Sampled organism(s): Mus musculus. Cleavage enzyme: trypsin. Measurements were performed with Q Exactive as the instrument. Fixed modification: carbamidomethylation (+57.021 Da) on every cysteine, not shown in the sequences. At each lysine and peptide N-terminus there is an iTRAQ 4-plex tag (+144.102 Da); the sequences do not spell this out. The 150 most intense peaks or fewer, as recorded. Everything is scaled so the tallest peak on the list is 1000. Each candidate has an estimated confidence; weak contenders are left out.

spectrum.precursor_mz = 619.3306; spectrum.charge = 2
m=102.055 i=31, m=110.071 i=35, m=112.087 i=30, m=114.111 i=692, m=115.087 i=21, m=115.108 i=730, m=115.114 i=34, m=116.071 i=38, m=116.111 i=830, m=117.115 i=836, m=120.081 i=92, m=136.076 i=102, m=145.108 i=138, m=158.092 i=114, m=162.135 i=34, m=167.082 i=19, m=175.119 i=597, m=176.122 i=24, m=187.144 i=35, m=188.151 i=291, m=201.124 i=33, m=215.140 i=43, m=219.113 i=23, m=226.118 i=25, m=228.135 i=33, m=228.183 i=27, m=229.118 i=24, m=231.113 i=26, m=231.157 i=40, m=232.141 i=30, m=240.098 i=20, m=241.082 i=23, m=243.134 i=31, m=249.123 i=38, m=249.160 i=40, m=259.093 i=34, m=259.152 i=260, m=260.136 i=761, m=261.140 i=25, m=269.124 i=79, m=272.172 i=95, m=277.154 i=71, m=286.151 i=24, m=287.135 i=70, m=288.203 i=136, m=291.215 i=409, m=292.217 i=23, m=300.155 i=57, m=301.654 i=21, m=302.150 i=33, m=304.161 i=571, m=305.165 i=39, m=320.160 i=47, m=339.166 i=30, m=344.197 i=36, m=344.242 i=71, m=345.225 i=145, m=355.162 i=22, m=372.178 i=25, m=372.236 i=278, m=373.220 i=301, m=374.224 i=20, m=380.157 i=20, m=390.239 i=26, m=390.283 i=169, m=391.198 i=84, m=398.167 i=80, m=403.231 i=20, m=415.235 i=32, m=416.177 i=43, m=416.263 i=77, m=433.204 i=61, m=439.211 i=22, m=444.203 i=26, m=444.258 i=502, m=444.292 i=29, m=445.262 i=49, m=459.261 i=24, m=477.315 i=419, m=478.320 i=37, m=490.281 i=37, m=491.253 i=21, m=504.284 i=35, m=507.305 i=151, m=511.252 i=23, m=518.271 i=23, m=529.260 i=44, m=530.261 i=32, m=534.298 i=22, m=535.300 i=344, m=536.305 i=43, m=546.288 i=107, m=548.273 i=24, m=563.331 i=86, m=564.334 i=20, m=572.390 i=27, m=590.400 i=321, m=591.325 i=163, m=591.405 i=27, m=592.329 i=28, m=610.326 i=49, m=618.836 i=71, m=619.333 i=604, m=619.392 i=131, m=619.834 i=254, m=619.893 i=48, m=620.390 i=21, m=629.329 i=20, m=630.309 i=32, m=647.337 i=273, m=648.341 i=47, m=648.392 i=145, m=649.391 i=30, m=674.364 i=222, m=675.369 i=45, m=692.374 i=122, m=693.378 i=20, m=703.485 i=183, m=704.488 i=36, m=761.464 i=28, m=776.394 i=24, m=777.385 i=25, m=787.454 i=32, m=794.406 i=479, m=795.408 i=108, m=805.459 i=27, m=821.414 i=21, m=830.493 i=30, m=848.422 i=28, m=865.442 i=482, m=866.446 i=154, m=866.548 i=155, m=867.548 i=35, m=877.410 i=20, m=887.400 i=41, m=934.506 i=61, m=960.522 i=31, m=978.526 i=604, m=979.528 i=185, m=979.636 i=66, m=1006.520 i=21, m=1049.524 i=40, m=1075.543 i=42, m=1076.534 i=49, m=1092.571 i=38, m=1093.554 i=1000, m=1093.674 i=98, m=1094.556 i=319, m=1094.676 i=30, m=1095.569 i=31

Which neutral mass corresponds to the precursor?
By the relation M = (m/z − 1.00728) × 2, M is 1236.647 Da.

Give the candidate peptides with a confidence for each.
* DLAFTLEER [99%]

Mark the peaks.
102.055 -> E immonium, 112.087 -> R-NH3 immonium, 114.111 -> tag reporter, 115.108 -> tag reporter, 115.114 -> tag reporter, 116.111 -> tag reporter, 117.115 -> tag reporter, 120.081 -> F immonium, 145.108 -> intact tag, 158.092 -> y1-NH3, 175.119 -> y1, 176.122 -> y1 13C, 187.144 -> internal-TL-CO, 215.140 -> internal-TL, 219.113 -> internal-AF, 231.113 -> internal-FT-H2O, 232.141 -> a1, 241.082 -> internal-EE-H2O, 243.134 -> internal-LE, 249.123 -> internal-FT, 259.093 -> internal-EE, 260.136 -> b1, 261.140 -> b1 13C, 286.151 -> y2-H2O, 287.135 -> y2-NH3, 302.150 -> internal-AFT-H2O, 304.161 -> y2, 305.165 -> y2 13C, 320.160 -> internal-AFT, 345.225 -> a2, 372.178 -> internal-LEE, 373.220 -> b2, 374.224 -> b2 13C, 416.177 -> y3-NH3, 416.263 -> a3, 433.204 -> y3, 444.258 -> b3, 445.262 -> b3 13C, 491.253 -> internal-FTLE, 529.260 -> y4-NH3, 530.261 -> y4-NH3 13C, 546.288 -> y4, 563.331 -> a4, 564.334 -> a4 13C, 591.325 -> b4, 592.329 -> b4 13C, 610.326 -> precursor-H2O²⁺, 619.333 -> precursor²⁺, 619.834 -> precursor²⁺ 13C, 629.329 -> y5-H2O, 630.309 -> y5-NH3, 647.337 -> y5, 648.341 -> y5 13C, 674.364 -> b5-H2O, 675.369 -> b5-H2O 13C, 692.374 -> b5, 693.378 -> b5 13C, 776.394 -> y6-H2O, 777.385 -> y6-NH3, 787.454 -> b6-H2O, 794.406 -> y6, 795.408 -> y6 13C, 805.459 -> b6, 848.422 -> y7-NH3, 865.442 -> y7, 866.446 -> y7 13C, 934.506 -> b7, 960.522 -> y8-H2O, 978.526 -> y8, 979.528 -> y8 13C

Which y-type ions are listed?
y1, y2, y3, y4, y5, y6, y7 and y8.

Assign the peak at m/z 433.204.
m/z 433.204 is identified as y3, representing the last 3 residues (EER), charge 1+.

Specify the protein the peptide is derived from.
NADP-dependent malic enzyme (Me1, P06801), residues 27 to 35.

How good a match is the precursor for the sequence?
Computed m/z 619.3309, giving -0.4 ppm error.